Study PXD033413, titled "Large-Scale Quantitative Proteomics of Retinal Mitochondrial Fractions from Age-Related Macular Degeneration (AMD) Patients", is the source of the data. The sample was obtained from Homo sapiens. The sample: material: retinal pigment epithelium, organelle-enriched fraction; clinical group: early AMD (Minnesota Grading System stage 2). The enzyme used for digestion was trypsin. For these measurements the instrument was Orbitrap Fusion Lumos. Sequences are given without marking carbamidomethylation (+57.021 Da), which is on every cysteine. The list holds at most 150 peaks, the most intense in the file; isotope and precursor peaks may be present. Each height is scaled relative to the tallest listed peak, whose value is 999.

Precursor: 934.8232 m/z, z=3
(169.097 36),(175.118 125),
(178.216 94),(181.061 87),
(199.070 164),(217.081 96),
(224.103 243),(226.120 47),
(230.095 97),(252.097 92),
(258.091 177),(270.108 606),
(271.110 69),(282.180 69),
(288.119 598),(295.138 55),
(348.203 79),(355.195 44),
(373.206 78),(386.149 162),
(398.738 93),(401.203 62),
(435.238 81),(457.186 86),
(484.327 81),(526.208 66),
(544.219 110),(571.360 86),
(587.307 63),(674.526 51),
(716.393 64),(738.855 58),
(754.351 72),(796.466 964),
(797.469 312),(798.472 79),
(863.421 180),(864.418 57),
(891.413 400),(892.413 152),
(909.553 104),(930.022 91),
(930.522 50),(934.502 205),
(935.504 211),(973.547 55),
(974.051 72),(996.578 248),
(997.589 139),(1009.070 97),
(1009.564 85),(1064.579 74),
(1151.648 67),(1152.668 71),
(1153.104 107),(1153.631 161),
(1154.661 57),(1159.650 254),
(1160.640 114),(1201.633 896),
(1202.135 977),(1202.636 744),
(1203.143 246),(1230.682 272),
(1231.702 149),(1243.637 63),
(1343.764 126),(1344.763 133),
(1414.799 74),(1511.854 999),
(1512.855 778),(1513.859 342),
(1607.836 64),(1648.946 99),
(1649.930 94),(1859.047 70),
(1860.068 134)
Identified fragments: y1 175.118, y4 484.327, y5 571.360, y7 796.466, y7 2+ 398.738, y8 909.553, y9 996.578, y10 1159.650, y11 1230.682, y12 1343.764, y13 1414.799, y14 1511.854, y17 1859.047, y17 2+ 930.022, y18 2+ 973.547, y19 2+ 1009.070, y21 2+ 1153.104, y22 2+ 1201.633, b2 217.081, b3 288.119, b4 401.203, y20-NH3 2+ 1064.579, b2-H2O 199.070, b3-H2O 270.108, a4 373.206, int(PA) 169.097, int(PQ) 226.120, int(PC-CO) 230.095, int(PC) 258.091, int(ALP) 282.180, int(PLH) 348.203, int(PCQ) 386.149, int(PCQA) 457.186, int(PCQAS) 544.219, b3-H2O isotope 271.110, y7 isotope 797.469, y7 2nd isotope 798.472, y17 2+ isotope 930.522, y18 2+ isotope 974.051, y9 isotope 997.589, y19 2+ isotope 1009.564, y22 2+ isotope 1202.135, y22 2+ 2nd isotope 1202.636, y22 2+ 3rd isotope 1203.143, y12 isotope 1344.763, y14 isotope 1512.855, y14 2nd isotope 1513.859
Best candidate: ESALPCQASPLHPALAYSLPQSPIVR (99%)
Elemental formula: C125H200N34O37S; Error: -2.0 ppm; Share of listed intensity explained: 77%; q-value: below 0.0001; Protein's organism: Homo sapiens; Order taken from the database: E1-S2, C6-Q7, P10-H12, P20-Q21, P23-V25